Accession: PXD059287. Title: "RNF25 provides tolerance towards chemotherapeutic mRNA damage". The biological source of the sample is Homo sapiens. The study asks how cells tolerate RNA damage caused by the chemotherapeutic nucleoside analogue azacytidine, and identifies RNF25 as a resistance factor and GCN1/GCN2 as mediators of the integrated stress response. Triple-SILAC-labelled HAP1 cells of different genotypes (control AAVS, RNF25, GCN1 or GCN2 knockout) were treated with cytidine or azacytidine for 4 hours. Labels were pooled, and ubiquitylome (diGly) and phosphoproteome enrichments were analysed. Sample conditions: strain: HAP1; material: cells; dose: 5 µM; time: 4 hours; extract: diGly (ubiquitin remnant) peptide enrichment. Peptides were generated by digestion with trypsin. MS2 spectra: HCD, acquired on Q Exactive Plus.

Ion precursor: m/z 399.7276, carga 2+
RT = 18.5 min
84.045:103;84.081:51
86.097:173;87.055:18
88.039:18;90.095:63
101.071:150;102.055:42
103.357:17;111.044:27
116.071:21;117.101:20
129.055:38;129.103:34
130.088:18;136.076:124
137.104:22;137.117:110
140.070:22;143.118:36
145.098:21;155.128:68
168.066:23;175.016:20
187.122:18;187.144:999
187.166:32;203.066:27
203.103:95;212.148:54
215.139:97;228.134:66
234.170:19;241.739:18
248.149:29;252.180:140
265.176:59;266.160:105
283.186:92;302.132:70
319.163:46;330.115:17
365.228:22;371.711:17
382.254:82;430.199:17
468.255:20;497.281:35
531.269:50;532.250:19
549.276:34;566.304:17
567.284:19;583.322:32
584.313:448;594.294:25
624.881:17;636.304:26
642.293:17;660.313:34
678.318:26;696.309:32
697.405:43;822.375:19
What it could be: {"TLSDVQK[Label:13C(6)15N(2)]": "99%"}
Chemical formula: C27[13C]6H59N7[15N]2O13
Calculated monoisotopic mass: 797.4374 Da
Bond coverage: 6 of 6
Taxon: Homo sapiens
Order taken from the database: none
Marked peaks: {"imm Q-NH3": 84.045, "imm L/I": 86.097, "imm D": 88.039, "imm Q": 101.071, "y1-H2O": 137.117, "y1": 155.128, "a2": 187.144, "internal-SD": 203.066, "b2": 215.139, "internal-VQ": 228.134, "y2-H2O": 265.176, "y2-NH3": 266.160, "y2": 283.186, "internal-SDV": 302.132, "y3-NH3": 365.228, "y3": 382.254, "y4": 497.281, "y5-H2O": 566.304, "y5-NH3": 567.284, "y5": 584.313, "y6": 697.405}